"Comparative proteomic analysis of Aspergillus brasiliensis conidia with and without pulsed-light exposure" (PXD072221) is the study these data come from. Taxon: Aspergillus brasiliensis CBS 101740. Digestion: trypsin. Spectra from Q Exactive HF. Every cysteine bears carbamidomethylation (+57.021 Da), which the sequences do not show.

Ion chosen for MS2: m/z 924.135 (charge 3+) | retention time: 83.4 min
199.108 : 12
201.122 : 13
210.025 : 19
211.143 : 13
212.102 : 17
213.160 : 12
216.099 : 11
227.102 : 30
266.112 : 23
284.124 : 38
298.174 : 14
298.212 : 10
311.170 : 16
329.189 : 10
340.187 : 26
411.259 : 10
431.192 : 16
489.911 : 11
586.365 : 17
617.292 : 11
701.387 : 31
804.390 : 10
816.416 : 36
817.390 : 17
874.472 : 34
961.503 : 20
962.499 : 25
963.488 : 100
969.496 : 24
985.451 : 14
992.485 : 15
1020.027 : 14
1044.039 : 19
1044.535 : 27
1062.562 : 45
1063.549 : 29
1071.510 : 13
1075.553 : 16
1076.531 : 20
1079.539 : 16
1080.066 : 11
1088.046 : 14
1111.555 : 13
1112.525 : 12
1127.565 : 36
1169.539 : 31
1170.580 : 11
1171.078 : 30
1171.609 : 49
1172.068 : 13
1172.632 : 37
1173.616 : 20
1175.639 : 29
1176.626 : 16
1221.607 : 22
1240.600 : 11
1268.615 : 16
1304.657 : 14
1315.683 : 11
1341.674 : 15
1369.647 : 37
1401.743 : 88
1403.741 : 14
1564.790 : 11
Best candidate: no confident match
Neutral mass: 2769.383 Da